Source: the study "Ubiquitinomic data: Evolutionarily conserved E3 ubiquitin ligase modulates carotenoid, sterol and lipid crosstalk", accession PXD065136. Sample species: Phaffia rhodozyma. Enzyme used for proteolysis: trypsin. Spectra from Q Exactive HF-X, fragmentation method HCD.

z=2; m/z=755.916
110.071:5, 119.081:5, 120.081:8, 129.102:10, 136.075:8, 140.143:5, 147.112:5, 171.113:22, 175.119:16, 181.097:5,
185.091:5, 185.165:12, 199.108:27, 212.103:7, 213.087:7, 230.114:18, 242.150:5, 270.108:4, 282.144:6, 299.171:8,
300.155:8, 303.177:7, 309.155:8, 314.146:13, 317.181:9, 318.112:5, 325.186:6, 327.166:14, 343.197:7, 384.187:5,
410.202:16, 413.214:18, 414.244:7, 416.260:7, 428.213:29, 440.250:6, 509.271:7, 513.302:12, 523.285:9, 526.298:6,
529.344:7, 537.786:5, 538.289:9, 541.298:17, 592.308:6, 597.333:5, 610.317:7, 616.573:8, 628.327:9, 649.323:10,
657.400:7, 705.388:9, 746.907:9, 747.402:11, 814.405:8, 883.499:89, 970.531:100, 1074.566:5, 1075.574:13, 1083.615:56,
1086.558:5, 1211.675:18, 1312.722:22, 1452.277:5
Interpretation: TPTQLSPEQLIQR
Match confidence: 99%
Other possibilities: none
Calculated mass: 1509.8151 Da
Cleavages seen: 11 of 12
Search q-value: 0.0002
Source protein: Mitochondrial import inner membrane translocase subunit TIM54 (A0A0F7SV35)
Protein positions: 157-169
Organism: Phaffia rhodozyma
Measured neutral mass: 1509.817 Da
Marked peaks: a(2) (171.113); y(1) (175.119); b(2)-H2O (181.097); SP internal (185.091); b(2) (199.108); TQ-H2O internal (212.103); TQ internal (230.114); QL internal (242.150); b(3)-H2O (282.144); b(3) (300.155); y(2) (303.177); PTQ-H2O internal (309.155); TQL-H2O internal (325.186); PTQ internal (327.166); TQL internal (343.197); b(4)-H2O (410.202); y(3) (416.260); b(4) (428.213); PTQL internal (440.250); a(5) (513.302); b(5)-H2O (523.285); y(4) (529.344); b(5) (541.298); y(10)-H2O^2 (597.333); b(6)-H2O (610.317); b(6) (628.327); y(5) (657.400); y(12)^2 (705.388); prec-H2O^2 (746.907); prec-NH3^2 (747.402); y(7) (883.499); y(8) (970.531); y(9) (1083.615); y(10) (1211.675); y(11) (1312.722)